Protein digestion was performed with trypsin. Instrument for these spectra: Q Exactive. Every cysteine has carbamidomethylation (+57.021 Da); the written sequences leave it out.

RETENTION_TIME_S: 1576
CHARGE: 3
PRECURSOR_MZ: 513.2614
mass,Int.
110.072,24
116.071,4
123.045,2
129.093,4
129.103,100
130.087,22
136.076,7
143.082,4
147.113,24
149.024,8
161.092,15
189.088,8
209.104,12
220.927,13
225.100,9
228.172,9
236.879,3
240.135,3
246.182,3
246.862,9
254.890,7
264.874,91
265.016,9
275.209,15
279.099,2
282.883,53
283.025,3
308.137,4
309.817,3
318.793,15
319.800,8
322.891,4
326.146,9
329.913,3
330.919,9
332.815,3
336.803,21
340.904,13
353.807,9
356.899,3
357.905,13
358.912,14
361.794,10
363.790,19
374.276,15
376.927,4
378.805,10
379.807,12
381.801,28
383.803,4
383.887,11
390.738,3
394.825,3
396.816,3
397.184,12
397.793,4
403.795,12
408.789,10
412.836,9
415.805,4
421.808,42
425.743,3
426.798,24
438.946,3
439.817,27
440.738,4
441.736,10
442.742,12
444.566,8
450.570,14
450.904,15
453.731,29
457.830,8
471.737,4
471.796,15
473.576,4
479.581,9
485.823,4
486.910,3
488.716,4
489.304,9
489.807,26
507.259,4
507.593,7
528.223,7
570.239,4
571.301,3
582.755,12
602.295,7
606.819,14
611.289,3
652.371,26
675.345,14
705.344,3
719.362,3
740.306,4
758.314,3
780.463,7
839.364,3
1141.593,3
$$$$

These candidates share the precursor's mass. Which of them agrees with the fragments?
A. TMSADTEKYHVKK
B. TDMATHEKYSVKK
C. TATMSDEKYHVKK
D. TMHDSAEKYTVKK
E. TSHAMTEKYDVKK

Answer E: TSHAMTEKYDVKK. Count the b and y ions that match: 4 for A, 4 for B, 4 for C, 4 for D and 17 for E.

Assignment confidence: 99%
Interpreted peaks: Imm-H = 110.072 | y1-H2O+ = 129.103 | y1-NH3+ = 130.087 | Imm-Y = 136.076 | y1+ = 147.113 | a2+ = 161.092 | b2+ = 189.088 | y2+ = 275.209 | b3-H2O+ = 308.137 | b3+ = 326.146 | y3+ = 374.276 | y6++ = 390.738 | b4+ = 397.184 | y11+++ = 450.570 | y11+++ 13C = 450.904 | y12+++ = 479.581 | y4+ = 489.304 | precursor-H2O+++ = 507.259 | precursor-H2O+++ 13C = 507.593 | b5+ = 528.223 | y9++ = 571.301 | b10++ = 582.755 | y10++ = 606.819 | y5+ = 652.371 | y11++ = 675.345 | b7-H2O+ = 740.306 | b7+ = 758.314 | y6+ = 780.463 | y9+ = 1141.593